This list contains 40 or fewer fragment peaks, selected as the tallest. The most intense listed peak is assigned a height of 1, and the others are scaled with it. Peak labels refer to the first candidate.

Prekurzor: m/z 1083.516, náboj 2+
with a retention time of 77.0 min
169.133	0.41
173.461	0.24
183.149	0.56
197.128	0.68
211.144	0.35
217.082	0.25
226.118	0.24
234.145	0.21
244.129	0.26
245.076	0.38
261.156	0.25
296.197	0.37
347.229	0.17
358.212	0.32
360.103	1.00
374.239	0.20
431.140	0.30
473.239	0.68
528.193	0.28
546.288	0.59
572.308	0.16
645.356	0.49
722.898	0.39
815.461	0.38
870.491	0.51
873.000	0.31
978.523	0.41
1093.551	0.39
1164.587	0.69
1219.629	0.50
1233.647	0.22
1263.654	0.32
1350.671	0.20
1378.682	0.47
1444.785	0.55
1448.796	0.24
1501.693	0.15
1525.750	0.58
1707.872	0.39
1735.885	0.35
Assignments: 183.149 [int PI-CO], 211.144 [int PI], 217.082 [a2], 244.129 [y2-NH3], 245.076 [b2], 261.156 [y2], 358.212 [int PIF], 360.103 [b3], 374.239 [y3], 431.140 [b4], 473.239 [int PIFD], 528.193 [b5], 546.288 [y5], 572.308 [int PIFDV], 645.356 [y6], 815.461 [y8], 978.523 [y9], 1093.551 [y10], 1164.587 [y11], 1263.654 [y12], 1378.682 [y13], 1525.750 [y14], 1735.885 [y16]
Peptide: DEDAPIFDVADYGIVGDLNK, 0.99
Mods: none | Elemental formula: C96H144N22O35 | Theoretical neutral mass: 2165.0164 Da | Share of listed intensity explained: 63% | Bond coverage: 15 of 19 | Residues whose order the peaks leave open: D1-E2, G13-I14, G16-D17, N19-K20

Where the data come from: Mouse cecal microbial communities were incubated anaerobically in diluted medium with inulin, either unlabeled or uniformly 13C-labeled, to trace substrate assimilation into proteins by proteomic stable isotope probing. Samples were taken over a 24-hour time course (0–24 h) with biological replicates and analysed by label-free metaproteomics. The proteins had been digested by trypsin. Fragmentation by HCD; spectra measured on Orbitrap Fusion.